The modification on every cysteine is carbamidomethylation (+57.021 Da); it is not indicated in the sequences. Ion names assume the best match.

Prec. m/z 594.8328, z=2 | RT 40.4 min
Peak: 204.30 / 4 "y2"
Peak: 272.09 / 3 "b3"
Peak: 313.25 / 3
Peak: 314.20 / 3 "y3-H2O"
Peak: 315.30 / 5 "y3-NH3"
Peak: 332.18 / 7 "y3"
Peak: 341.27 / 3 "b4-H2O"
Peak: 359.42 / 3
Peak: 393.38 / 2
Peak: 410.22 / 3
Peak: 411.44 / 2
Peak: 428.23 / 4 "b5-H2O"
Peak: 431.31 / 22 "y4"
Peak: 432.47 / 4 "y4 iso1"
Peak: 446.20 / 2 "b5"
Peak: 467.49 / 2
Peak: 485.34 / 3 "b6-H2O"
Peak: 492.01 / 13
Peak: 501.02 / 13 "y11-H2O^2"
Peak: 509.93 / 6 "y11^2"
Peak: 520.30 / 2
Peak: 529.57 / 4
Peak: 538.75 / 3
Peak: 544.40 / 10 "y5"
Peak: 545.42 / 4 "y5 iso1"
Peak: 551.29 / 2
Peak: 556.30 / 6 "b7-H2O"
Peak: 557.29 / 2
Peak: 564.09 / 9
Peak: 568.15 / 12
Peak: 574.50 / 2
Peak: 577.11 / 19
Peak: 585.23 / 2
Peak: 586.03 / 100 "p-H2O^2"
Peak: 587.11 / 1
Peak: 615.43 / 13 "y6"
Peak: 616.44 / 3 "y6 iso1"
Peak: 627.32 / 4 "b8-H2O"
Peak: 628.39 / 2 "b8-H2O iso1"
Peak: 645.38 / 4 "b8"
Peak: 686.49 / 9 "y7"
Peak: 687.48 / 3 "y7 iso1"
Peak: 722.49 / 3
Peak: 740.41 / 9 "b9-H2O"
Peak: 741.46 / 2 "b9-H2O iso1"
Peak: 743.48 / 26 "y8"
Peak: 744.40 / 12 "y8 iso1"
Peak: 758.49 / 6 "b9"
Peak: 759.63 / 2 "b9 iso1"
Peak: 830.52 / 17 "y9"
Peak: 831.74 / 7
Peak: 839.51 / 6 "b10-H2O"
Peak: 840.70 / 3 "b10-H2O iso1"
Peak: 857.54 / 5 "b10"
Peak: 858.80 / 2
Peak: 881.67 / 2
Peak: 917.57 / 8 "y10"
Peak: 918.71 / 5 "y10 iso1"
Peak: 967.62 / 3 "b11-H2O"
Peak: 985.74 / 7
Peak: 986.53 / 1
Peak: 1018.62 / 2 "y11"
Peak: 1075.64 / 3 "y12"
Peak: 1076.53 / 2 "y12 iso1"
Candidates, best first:
1. IGTSSGAAIVQGK - 99%
Modifications: none; Calculated monoisotopic mass: 1187.6510 Da; Precursor mass error: +0.0 ppm; Explained intensity: 77%; Bond coverage: 11 of 12; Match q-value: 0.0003; Source protein: Deoxyribose-phosphate aldolase (deoC, A0A7W0BWK2); Species: Thermaerobacillus caldiproteolyticus

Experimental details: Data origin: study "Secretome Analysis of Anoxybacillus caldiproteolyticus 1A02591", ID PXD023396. The origin of the sample is Thermaerobacillus caldiproteolyticus. Cleaved with trypsin. The instrument in this experiment was LTQ Orbitrap Elite; ions were fragmented by CID. Low-resolution MS/MS; allow 0.5 m/z on fragment masses.